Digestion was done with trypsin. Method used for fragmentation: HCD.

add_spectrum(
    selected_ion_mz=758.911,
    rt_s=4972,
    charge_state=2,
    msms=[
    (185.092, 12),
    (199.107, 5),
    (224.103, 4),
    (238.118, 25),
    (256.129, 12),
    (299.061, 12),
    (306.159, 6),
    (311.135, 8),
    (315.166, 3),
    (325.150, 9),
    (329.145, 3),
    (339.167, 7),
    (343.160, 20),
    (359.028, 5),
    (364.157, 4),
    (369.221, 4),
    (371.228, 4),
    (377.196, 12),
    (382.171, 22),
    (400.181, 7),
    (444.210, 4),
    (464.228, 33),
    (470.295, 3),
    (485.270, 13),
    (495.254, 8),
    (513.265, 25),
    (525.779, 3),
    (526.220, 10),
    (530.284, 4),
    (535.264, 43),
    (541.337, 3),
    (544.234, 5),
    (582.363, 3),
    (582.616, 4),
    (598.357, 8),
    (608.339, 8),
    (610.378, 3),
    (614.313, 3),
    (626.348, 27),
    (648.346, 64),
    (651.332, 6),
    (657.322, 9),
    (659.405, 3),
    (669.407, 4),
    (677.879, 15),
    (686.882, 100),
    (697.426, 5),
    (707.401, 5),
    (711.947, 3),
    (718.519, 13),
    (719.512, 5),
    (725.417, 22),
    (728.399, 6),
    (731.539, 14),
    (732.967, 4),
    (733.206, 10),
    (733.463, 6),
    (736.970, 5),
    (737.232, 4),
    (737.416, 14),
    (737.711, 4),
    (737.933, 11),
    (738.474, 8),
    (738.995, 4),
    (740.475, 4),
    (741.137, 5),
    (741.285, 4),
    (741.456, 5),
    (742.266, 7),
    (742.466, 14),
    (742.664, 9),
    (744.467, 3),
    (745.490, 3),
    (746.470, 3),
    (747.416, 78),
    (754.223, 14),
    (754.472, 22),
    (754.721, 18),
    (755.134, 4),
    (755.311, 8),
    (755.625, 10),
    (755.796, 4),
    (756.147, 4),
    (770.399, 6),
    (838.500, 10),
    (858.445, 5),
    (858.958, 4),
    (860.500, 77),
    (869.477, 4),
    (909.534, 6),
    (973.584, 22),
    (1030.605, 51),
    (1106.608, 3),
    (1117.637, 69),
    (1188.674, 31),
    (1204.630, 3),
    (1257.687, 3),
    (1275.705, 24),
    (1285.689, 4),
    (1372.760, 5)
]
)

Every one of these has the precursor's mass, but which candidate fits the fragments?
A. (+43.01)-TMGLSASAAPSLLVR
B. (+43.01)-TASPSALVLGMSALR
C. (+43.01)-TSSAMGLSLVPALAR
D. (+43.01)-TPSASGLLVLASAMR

Candidate D, (+43.01)-TPSASGLLVLASAMR. Count of matched b and y ions: 2 for A, 7 for B, 3 for C and 20 for D.

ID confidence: confident, 99%
Matched peaks:
| m/z | ion |
|---|---|
| 686.882 | y14++ |
| 747.416 | y7 |
| 860.500 | y8 |
| 1117.637 | y11 |
| 648.346 | y6 |
| 1030.605 | y10 |
| 535.264 | y5 |
| 464.228 | y4 |
| 1188.674 | y12 |
| 238.118 | int PSA-H2O |
| 513.265 | int PSASGL |
| 1275.705 | y13 |
| 382.171 | b4-H2O |
| 973.584 | y9 |
| 343.160 | int PSAS |
| 677.879 | y14-H2O++ |
| 256.129 | int PSA |
| 185.092 | int PS |
| 377.196 | y3 |
| 526.220 | b6-H2O |
| 657.322 | b7 |
| 311.135 | b3-H2O |
| 400.181 | b4 |
| 306.159 | y2 |
| 770.399 | b8 |
| 1372.760 | y14 |
| 544.234 | b6 |
| 224.103 | b2-H2O |
| 371.228 | int SGLL |
| 869.477 | b9 |
| 329.145 | b3 |
| 1257.687 | y13-H2O |